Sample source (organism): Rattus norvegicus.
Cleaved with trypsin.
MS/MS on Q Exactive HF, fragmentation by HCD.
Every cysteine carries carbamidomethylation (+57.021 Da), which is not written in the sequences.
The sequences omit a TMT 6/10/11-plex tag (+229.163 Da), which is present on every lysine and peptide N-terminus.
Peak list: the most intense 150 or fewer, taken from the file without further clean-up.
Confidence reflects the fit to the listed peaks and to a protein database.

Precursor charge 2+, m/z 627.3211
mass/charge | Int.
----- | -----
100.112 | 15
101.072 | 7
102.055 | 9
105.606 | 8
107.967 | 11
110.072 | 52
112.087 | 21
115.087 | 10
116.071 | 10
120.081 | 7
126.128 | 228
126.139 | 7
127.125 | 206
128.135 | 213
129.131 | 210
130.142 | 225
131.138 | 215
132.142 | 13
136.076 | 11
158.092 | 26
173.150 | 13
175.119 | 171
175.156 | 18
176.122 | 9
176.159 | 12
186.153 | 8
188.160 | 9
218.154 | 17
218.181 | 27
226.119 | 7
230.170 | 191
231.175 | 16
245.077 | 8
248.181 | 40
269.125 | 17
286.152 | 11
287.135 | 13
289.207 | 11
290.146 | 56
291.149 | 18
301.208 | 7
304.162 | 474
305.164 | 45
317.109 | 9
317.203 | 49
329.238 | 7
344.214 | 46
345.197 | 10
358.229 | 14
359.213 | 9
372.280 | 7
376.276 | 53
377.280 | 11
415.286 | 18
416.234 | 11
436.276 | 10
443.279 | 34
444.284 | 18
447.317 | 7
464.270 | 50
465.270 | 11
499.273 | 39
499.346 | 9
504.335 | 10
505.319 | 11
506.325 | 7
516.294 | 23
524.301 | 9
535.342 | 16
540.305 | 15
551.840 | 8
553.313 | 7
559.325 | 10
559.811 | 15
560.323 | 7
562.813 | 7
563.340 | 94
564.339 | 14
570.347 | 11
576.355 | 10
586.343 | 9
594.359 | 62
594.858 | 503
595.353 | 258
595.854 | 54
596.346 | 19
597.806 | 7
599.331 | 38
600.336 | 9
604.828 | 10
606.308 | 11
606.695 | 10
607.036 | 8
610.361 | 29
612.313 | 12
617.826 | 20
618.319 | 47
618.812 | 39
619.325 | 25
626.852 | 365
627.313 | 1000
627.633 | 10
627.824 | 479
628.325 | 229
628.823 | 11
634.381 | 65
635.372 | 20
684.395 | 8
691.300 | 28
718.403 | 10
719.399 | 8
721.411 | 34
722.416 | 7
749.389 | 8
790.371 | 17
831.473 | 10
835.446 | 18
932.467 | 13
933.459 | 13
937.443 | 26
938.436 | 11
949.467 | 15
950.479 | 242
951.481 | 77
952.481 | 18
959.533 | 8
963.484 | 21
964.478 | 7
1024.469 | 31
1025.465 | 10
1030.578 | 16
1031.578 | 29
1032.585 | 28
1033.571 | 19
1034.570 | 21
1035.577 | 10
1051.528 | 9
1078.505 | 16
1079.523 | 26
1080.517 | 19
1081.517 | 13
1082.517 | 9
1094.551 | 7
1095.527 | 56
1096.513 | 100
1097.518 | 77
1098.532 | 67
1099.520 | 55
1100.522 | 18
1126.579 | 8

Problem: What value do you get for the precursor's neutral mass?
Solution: The neutral mass is 1252.628 Da, from (m/z − 1.00728) × 2.

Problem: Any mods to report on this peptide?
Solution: No.

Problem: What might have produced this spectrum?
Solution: SFVASNDER
Certainty: 0.99

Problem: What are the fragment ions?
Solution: {"304.162": "y2", "950.479": "b7", "126.128": "reporter", "130.142": "reporter", "131.138": "reporter", "128.135": "reporter", "129.131": "reporter", "127.125": "reporter", "230.170": "tag ion", "175.119": "y1", "563.340": "b3", "951.481": "b7 13C", "634.381": "b4", "464.270": "b2", "317.203": "b1", "618.319": "p-H2O^2", "305.164": "y2 13C", "618.812": "p-NH3^2", "721.411": "b5", "691.300": "y6", "937.443": "y8", "1079.523": "b8", "158.092": "y1-NH3", "112.087": "R-NH3 immonium", "1080.517": "b8 13C", "952.481": "b7 13C2", "835.446": "b6", "790.371": "y7", "535.342": "a3", "231.175": "tag ion 13C", "564.339": "b3 13C", "132.142": "reporter 13C", "1081.517": "b8 13C2", "287.135": "y2-NH3", "933.459": "b7-NH3", "932.467": "b7-H2O", "465.270": "b2 13C", "286.152": "y2-H2O", "289.207": "a1", "436.276": "a2", "1051.528": "a8", "317.109": "int SND", "102.055": "E immonium", "176.122": "y1 13C", "1082.517": "b8 13C3", "245.077": "int DE", "120.081": "F immonium", "722.416": "b5 13C"}

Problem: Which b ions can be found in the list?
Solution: b1, b2, b3, b4, b5, b6, b7 and b8.

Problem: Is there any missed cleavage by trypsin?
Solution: There are none.

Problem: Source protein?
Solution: Plexin-B2 (Plxnb2, A6K7K6), residues 142 to 150.